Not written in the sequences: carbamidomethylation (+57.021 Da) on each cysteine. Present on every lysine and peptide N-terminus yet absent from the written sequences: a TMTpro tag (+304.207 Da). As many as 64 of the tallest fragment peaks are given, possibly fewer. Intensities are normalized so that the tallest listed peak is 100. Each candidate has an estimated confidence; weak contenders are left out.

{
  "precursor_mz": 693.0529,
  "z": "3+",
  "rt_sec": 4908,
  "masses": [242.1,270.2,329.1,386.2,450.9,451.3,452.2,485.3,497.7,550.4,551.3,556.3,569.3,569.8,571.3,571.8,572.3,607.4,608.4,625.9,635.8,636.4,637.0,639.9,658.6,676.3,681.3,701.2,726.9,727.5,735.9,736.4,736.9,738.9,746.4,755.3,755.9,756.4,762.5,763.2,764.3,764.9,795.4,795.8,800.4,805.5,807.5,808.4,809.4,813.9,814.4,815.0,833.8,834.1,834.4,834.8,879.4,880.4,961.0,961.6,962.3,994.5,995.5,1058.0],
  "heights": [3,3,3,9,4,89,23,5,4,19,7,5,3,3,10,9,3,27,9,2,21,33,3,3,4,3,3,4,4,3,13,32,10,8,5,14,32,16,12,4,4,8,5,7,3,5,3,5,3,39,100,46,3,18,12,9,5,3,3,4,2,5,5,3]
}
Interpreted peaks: 451.3 = y1 | 550.4 = y2 | 607.4 = y3 | 807.5 = y5 | 815.0 = y12^2+ | 808.4 = b5 | 879.4 = b6 | 994.5 = b7 | 497.7 = b7^2+ | 571.3 = b8^2+ | 735.9 = b11^2+ | 764.3 = b12^2+ | 814.4 = b13^2+ | 755.3 = b12-H2O^2+ | 635.8 = b9^2+ or y9^2+ | 452.2 = y1 isotope | 551.3 = y2 isotope | 608.4 = y3 isotope | 809.4 = b5 isotope | 880.4 = b6 isotope
Candidates:
1. GSPYVADFELSGVK (confidence 99%)
Molecular formula: C83[13C]14H151N17[15N]4O28 | Calculated mass: 2076.1389 Da | Error: -1.0 ppm | Share of listed intensity explained: 54% | Bonds covered: 9 of 13 | Protein: 5-carboxymethyl-2-hydroxymuconate delta-isomerase (KY5_5724, A0A291QGK8) | Location: 32-45 | Species: Streptomyces formicae | Measured neutral mass: 2076.137 Da

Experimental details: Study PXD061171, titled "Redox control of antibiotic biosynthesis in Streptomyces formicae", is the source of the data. Source species: Streptomyces formicae. Sample details: material: whole-cell biomass; medium: SFM agar; time: 5 days growth. Proteins were cut into peptides with trypsin. Data were collected with CID fragmentation on Orbitrap Eclipse. Fragments were measured at unit resolution, so match them within 0.5 m/z.